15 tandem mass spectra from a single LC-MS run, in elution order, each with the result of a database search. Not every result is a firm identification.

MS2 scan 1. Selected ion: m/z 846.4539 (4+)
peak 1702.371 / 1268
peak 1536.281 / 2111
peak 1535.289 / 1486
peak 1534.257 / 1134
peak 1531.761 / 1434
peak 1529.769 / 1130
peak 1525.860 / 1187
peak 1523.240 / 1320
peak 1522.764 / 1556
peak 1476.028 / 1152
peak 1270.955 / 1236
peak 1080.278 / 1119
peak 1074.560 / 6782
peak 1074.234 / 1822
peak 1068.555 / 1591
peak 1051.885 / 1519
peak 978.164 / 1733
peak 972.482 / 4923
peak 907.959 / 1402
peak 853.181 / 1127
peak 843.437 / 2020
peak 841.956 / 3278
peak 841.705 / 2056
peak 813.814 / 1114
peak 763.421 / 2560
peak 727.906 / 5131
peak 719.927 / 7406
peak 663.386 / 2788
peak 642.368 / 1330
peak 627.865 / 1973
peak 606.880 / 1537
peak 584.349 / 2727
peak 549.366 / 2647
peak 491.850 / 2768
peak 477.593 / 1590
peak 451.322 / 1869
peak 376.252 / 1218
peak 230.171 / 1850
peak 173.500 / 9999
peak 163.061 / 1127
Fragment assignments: b1 (376.252), y1 (451.322), y3²⁺ (491.850), y4²⁺ (549.366), b5²⁺ (584.349), y5²⁺ (606.880), b6²⁺ (627.865), b7²⁺ (663.386), y7²⁺ (719.927), b8²⁺ (727.906), b9²⁺ (763.421), precursor-H2O⁴⁺ (841.705), precursor-NH3⁴⁺ (841.956), b10²⁺ (843.437), b11²⁺ (907.959), b12²⁺ (972.482), b9 (1525.860)
Top candidate: (tmtpro)-AK(tmtpro)TEESAEAC(cam)EEPEDDVK(tmtpro)K(tmtpro) as its M+1 isotope
ID confidence: very strong
Runners-up: -
Intensity explained: 51%; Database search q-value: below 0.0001

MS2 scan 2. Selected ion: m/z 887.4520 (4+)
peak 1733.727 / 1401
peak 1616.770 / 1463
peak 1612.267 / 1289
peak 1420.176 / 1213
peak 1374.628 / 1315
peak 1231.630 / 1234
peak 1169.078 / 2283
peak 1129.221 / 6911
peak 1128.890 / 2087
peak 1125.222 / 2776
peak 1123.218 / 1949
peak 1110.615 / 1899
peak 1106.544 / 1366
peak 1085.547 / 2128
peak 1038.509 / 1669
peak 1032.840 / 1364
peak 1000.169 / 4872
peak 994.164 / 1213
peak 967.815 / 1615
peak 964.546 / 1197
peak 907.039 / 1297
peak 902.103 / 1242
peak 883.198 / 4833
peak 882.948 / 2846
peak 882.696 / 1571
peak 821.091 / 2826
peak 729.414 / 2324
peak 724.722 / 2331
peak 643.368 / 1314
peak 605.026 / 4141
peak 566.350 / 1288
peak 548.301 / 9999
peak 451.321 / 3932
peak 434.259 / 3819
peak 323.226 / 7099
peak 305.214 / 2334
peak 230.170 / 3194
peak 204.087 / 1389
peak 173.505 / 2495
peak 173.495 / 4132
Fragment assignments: intact tag (305.214), b1 (434.259), y1 (451.321), b2 (548.301), y2 (566.350), y10³⁺ (605.026), y11³⁺ (643.368), y13³⁺ (724.722), y3 (729.414), y16³⁺ (821.091), precursor-H2O⁴⁺ (882.696), precursor-NH3⁴⁺ (882.948), precursor-NH3⁴⁺ isotope (883.198), b19³⁺ (902.103), y10²⁺ (907.039), y11²⁺ (964.546), y20³⁺ (967.815), b21³⁺ (994.164), y21³⁺ (1000.169), b7 (1085.547), y7 (1110.615), b10 (1374.628), b13 (1733.727)
Top candidate: (tmtpro)-ENPPVEDSSDEDDK(tmtpro)RNPGNLYDK(tmtpro) as its M+1 isotope
ID confidence: very strong
Runners-up: -
Intensity explained: 58%; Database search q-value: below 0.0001

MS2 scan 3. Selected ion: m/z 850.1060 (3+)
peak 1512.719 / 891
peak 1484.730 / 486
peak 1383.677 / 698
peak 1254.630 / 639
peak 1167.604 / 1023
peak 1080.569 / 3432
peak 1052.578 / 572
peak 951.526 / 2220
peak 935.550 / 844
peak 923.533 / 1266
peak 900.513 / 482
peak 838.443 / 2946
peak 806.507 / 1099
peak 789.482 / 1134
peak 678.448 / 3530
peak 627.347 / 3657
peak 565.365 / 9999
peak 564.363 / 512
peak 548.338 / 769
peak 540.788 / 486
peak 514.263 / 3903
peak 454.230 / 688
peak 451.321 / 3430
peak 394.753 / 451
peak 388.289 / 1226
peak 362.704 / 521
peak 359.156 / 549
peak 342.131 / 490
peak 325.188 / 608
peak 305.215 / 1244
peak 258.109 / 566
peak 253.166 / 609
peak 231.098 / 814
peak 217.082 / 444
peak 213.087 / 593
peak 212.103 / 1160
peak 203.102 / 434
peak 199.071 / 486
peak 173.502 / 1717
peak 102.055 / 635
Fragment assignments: imm(E) (102.055), internal ES-H2O (199.071), internal ET-CO (203.102), internal PN (212.103), internal ET-H2O (213.087), internal ES (217.082), internal ET (231.098), b2-NH3 (253.166), internal EQ (258.109), intact tag (305.215), internal LPN (325.188), internal TEQ (359.156), b6²⁺ (362.704), y1 (451.321), internal PNLE (454.230), b4 (514.263), b9²⁺ (540.788), y2-NH3 (548.338), y2 (565.365), b5 (627.347), y3 (678.448), y4-NH3 (789.482), y4 (806.507), b7 (838.443), a8 (923.533), y5 (935.550), b8 (951.526), a9 (1052.578), b9 (1080.569), b10 (1167.604), b11 (1254.630), b12 (1383.677), a13 (1484.730), b13 (1512.719)
Top candidate: IREDLPNLESSEETEQINK(tmtpro)
ID confidence: very strong
Runners-up: -
Intensity explained: 91%; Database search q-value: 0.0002

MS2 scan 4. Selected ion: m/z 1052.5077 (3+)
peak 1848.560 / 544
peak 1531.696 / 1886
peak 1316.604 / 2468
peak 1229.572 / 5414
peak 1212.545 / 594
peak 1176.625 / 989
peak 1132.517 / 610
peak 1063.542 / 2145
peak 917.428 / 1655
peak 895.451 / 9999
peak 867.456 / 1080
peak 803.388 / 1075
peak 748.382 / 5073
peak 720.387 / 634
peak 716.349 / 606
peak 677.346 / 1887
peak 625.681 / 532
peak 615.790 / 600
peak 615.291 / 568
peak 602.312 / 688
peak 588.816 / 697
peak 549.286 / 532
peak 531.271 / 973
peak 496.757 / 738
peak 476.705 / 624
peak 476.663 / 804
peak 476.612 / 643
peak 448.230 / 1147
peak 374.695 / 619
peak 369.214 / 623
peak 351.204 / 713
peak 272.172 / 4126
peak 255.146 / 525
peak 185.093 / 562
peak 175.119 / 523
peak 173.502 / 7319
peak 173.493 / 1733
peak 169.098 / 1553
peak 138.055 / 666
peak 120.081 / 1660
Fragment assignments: imm(F) (120.081), internal PA (169.098), y1 (175.119), internal SP (185.093), y2-NH3 (255.146), y2 (272.172), internal PALS (369.214), y4 (531.271), b2 (549.286), y5 (602.312), y11²⁺ (615.291), y11²⁺ isotope (615.790), b3 (677.346), y6 (716.349), a4 (720.387), b4 (748.382), y7 (803.388), a5 (867.456), b5 (895.451), y8 (917.428), b7 (1063.542), y10 (1132.517), b8 (1176.625), y11-NH3 (1212.545), y11 (1229.572), y12 (1316.604), y14 (1531.696)
Top candidate: (tmtpro)-DEQAFPALSSSSVSQSPSQNSNAC(cam)VPR as its M+1 isotope
ID confidence: very strong
Runners-up: -
Intensity explained: 75%; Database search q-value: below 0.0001

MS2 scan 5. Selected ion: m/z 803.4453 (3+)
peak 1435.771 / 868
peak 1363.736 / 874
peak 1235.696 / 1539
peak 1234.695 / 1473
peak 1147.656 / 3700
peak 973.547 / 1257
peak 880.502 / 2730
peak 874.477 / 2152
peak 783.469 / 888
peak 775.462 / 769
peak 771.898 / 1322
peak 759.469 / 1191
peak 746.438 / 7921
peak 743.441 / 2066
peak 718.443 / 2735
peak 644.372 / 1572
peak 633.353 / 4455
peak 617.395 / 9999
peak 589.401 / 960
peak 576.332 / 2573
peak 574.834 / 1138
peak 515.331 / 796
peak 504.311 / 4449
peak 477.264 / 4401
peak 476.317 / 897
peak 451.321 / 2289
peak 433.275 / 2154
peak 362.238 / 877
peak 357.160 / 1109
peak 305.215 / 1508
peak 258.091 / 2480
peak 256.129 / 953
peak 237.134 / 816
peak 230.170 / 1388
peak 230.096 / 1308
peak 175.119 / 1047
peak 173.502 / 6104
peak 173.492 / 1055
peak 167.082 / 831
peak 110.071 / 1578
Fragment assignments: imm(H) (110.071), y1 (175.119), internal PC(cam)-CO (230.096), internal VH (237.134), internal SPA (256.129), internal PC(cam) (258.091), intact tag (305.215), internal PC(cam)V (357.160), b1 (433.275), a2 (476.317), b2 (504.311), y4 (515.331), a3 (589.401), b3 (617.395), y5 (644.372), y6 (743.441), b5 (874.477), y7 (880.502), b6 (973.547), y10 (1147.656), y11 (1234.695), y11 isotope (1235.696), y12 (1363.736)
Top candidate: (tmtpro)-QALPC(cam)VAESPAVHVEVLQR as its M+1 isotope
ID confidence: very strong
Runners-up: -
Intensity explained: 54%; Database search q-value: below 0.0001

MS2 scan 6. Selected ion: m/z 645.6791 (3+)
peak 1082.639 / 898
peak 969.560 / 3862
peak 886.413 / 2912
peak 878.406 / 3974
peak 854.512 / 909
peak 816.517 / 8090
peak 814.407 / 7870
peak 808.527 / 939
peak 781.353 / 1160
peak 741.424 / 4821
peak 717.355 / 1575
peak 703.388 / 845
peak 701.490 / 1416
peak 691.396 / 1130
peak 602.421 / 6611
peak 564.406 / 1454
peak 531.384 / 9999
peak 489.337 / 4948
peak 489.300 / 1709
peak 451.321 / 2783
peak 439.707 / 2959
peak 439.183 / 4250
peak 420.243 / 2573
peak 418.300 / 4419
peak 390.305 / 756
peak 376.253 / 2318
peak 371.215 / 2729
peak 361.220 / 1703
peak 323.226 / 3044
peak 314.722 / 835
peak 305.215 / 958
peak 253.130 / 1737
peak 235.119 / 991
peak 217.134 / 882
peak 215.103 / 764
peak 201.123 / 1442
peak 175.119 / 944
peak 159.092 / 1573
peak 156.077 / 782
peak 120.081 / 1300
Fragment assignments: none made
Top candidate: unknown

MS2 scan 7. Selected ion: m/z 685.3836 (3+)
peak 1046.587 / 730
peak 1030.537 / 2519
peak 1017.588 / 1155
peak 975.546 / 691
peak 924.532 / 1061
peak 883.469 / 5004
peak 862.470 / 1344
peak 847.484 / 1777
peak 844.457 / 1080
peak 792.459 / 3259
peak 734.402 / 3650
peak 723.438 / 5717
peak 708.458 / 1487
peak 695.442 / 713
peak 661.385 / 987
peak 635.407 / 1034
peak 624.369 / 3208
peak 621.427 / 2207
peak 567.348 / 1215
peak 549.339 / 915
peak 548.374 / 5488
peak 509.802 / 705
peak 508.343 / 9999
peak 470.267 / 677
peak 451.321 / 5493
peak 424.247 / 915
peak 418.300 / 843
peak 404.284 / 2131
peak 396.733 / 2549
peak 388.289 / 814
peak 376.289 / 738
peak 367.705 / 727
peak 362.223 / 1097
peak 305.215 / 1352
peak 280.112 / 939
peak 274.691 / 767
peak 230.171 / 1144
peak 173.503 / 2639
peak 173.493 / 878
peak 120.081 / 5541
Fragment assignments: imm(F) (120.081), intact tag (305.215), a1 (376.289), b1 (404.284), y1 (451.321), y2 (508.343), b2-H2O (549.339), b2 (567.348), y3 (621.427), b3 (624.369), a4 (695.442), y4 (708.458), b4 (723.438), b5 (883.469), y6 (924.532), b6 (1030.537)
Top candidate: (tmtpro)-VYGVC(cam)FVDTSLGK(tmtpro) as its M+1 isotope
ID confidence: very strong
Runners-up: -
Intensity explained: 58%; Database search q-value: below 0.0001

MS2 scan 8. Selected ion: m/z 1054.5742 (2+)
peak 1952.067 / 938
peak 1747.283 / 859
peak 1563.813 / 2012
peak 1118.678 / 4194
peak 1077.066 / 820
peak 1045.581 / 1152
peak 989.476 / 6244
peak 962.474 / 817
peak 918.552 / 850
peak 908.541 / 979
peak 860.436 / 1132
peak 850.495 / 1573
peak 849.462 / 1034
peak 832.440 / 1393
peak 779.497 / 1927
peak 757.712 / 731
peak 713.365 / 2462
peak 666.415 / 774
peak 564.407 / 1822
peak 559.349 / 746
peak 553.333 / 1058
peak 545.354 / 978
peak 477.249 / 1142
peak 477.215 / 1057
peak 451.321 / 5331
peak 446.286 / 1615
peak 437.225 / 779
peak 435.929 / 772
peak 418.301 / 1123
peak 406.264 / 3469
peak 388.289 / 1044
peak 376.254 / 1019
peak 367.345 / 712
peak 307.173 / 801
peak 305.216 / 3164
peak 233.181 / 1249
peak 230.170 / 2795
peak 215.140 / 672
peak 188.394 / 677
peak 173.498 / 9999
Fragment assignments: intact tag (305.216), b1 (406.264), y1 (451.321), b2 (553.333), y2 (564.407), b3 (713.365), y4 (779.497), a4 (832.440), b4 (860.436), y5 (908.541), b5 (989.476), y7 (1118.678)
Top candidate: (tmtpro)-TFC(cam)FEPLESQIK(tmtpro) as its M+1 isotope
ID confidence: very strong
Runners-up: -
Intensity explained: 46%; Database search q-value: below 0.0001

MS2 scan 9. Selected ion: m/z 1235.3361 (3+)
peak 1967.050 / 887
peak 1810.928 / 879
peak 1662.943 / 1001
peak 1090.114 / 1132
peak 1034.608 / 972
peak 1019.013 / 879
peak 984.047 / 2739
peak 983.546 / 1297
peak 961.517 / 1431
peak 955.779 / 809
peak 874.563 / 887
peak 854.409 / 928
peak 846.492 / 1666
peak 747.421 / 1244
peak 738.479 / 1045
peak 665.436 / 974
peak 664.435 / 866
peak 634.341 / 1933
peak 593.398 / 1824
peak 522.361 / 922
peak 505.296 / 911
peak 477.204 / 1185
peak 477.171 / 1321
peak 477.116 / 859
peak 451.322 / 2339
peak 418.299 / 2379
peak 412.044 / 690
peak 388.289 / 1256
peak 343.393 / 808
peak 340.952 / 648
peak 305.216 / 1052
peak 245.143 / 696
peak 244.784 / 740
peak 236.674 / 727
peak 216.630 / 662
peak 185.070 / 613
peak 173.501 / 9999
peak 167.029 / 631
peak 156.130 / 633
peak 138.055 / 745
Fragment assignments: intact tag (305.216), y1 (451.322), b2 (505.296), y2 (522.361), y3 (593.398), b3 (634.341), y4 (664.435), y4 isotope (665.436), b4 (747.421), b5 (846.492), y6 (874.563), b6 (961.517), b13²⁺ (983.546), b13²⁺ isotope (984.047), y7 (1034.608)
Top candidate: (tmtpro)-AEEIVN(deam)GMIEAAK(tmtpro)PVYTQDC(cam)PLAAAK(tmtpro) as its M+1 isotope
ID confidence: strong
Runners-up: -
Intensity explained: 40%

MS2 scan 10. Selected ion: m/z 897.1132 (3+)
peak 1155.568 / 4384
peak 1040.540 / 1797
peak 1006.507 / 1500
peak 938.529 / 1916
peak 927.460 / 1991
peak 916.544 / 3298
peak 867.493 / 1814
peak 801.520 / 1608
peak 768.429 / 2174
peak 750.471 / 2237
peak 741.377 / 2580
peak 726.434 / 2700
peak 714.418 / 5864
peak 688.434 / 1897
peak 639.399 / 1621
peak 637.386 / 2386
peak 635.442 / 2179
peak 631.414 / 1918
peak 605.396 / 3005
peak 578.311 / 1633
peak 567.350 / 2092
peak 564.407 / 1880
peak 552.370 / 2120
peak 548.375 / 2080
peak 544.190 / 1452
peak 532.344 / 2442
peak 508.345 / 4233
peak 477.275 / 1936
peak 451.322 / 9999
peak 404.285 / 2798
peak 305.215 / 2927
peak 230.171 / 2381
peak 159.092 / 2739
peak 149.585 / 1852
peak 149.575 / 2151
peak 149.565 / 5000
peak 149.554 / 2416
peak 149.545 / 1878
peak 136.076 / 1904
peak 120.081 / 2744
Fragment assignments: imm(F) (120.081), imm(Y) (136.076), intact tag (305.215), b1 (404.285), y1 (451.322), internal PDDTD (544.190), y2 (552.370), b2 (567.350), y3 (639.399), b3 (714.418), y4 (726.434)
Top candidate: (tmtpro)-VYFPDDTDEAFEVESSTK(tmtpro) as its M+2 isotope
ID confidence: strong
Runners-up: -
Intensity explained: 34%; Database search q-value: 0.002

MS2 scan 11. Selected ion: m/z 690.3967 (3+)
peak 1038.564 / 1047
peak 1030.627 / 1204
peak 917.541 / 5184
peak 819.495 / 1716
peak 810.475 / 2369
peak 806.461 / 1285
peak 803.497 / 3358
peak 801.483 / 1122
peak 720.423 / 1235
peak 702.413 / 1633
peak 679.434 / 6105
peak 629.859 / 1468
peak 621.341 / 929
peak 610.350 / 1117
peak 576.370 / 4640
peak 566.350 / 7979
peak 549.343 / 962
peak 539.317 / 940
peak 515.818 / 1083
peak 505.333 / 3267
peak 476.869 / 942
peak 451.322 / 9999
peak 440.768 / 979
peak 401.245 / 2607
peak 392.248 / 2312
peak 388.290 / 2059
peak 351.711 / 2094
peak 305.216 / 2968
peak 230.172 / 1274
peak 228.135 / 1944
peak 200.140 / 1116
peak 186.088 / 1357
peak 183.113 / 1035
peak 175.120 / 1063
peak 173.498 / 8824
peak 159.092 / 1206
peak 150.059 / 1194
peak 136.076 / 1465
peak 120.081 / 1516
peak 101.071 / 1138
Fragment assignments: internal AN (186.088), internal NL-CO (200.140), internal NL (228.135), intact tag (305.216), b1 (392.248), y1 (451.322), b2 (505.333), y2 (566.350), b3 (576.370), y3 (679.434), b5 (803.497), y4 (810.475), b6 (917.541), b7 (1030.627), y6 (1038.564)
Top candidate: (tmtpro)-SLANLNLNNMLDK(tmtpro) as its M+1 isotope
ID confidence: very strong
Runners-up: -
Intensity explained: 57%; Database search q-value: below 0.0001

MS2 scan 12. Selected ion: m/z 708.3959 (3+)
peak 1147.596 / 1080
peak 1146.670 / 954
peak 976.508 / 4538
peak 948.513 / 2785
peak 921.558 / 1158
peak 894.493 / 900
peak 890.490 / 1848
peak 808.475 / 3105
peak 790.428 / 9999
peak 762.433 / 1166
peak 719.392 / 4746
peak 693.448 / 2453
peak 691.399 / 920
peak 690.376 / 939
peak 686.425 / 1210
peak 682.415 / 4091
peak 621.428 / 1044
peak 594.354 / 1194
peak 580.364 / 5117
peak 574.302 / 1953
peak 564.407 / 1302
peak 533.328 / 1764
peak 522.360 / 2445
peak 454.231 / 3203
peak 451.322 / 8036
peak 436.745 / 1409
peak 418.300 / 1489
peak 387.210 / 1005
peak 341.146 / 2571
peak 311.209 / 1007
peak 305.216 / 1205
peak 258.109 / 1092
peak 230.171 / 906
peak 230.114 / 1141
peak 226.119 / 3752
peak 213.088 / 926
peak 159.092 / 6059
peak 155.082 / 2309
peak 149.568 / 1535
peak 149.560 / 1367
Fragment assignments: internal PG (155.082), imm(W) (159.092), internal PGA (226.119), internal GEA (258.109), intact tag (305.216), b1 (418.300), y1 (451.322), internal PGALD (454.231), b2 (533.328), y2 (580.364), a4 (691.399), y3 (693.448), b4 (719.392), a5 (762.433), b5 (790.428), y4 (808.475), y5 (921.558), a6 (948.513), b6 (976.508), y8 (1146.670)
Top candidate: (tmtpro)-LDGEAWPGALDIEK(tmtpro) as its M+1 isotope
ID confidence: very strong
Runners-up: -
Intensity explained: 69%; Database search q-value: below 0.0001

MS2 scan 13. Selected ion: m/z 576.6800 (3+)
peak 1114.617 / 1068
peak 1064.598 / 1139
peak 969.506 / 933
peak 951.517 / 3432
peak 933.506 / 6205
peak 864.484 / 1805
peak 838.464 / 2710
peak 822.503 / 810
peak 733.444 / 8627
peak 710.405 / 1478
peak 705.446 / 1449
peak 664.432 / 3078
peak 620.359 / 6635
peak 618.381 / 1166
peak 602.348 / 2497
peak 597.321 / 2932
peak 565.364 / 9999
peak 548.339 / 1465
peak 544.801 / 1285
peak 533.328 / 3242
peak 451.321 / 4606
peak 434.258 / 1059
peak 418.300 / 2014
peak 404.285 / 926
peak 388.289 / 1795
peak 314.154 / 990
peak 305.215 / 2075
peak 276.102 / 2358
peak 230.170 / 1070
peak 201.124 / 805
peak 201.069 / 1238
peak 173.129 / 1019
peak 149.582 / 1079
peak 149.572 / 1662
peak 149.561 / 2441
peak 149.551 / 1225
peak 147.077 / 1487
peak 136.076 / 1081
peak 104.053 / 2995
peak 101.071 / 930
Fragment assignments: imm(M) (104.053), internal SL-CO (173.129), internal SL (201.124), intact tag (305.215), b1 (418.300), y1 (451.321), b2 (533.328), y2-NH3 (548.339), y2 (565.364), b3-H2O (602.348), b3 (620.359), y3 (664.432), a4 (705.446), b4 (733.444), b5 (864.484), b6-H2O (933.506), b6 (951.517), b7 (1064.598)
Top candidate: (tmtpro)-LN(deam)SLMSLVNK(tmtpro)
ID confidence: very strong
Runners-up: -
Intensity explained: 67%; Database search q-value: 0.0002

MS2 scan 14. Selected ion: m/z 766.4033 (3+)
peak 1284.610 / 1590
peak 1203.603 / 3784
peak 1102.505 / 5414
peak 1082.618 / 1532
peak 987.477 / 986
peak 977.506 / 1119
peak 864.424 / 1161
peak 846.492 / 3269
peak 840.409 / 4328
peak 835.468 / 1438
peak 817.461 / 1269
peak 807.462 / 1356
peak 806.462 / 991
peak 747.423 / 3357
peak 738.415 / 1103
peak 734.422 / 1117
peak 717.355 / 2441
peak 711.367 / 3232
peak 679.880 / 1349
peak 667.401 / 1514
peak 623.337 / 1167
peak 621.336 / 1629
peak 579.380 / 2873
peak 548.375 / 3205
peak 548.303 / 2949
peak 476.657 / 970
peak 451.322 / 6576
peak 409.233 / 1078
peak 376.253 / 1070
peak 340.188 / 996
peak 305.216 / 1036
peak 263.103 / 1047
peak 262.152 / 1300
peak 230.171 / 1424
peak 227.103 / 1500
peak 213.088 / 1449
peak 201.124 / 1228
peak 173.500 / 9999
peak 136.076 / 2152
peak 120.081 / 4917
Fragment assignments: imm(F) (120.081), y2 (262.152), intact tag (305.216), b1 (376.253), b3 (621.336), y7 (717.355), b4 (734.422), b5-H2O (817.461), b5 (835.468), y8 (864.424), y9 (977.506)
Top candidate: (tmtpro)-AMNLTLEP(ox)EIFPAATDSR as its M+1 isotope
ID confidence: moderate
Runners-up: -

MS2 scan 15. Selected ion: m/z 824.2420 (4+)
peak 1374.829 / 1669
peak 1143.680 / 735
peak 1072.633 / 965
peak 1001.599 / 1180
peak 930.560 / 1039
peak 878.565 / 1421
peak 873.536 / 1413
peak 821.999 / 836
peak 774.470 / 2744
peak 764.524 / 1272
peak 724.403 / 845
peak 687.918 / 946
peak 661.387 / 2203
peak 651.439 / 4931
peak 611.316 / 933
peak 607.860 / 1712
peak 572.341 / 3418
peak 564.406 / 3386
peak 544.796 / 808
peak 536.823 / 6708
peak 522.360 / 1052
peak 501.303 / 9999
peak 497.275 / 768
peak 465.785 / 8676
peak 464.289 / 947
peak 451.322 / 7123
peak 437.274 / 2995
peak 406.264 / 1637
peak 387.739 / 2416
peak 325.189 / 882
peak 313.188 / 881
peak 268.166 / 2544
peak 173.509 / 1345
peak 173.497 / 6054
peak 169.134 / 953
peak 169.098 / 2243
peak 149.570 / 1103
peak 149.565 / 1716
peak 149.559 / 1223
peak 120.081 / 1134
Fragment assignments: internal VPA (268.166), internal ALQ (313.188), internal QPV (325.189), b1 (406.264), y1 (451.322), internal PVPAV (464.289), internal PSALQ (497.275), y2 (564.406), internal PSALQN (611.316), y3 (651.439), b4 (661.387), y10²⁺ (687.918), y4 (764.524), b5 (774.470), b6 (873.536), y5 (878.565), b7 (930.560), b8 (1001.599), b9 (1072.633), b10 (1143.680), y10 (1374.829)
Top candidate: (tmtpro)-TPTGLVGAAAALQPVPAVPSALQNISLK(tmtpro) as its M+1 isotope
ID confidence: strong
Runners-up: -
Intensity explained: 42%; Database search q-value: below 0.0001

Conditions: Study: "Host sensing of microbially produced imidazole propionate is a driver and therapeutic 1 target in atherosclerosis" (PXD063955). The sample was obtained from Mus musculus. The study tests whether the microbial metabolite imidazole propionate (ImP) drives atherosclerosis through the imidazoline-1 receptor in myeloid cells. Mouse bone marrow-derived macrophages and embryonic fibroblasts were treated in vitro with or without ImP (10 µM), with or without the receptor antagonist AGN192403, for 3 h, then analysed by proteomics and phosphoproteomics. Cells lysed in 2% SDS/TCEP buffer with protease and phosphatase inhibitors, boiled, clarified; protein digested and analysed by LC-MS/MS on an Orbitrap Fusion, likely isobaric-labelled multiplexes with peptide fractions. The peptides result from digestion with trypsin. The measurements used Orbitrap Fusion as the mass spectrometer and HCD for fragmentation.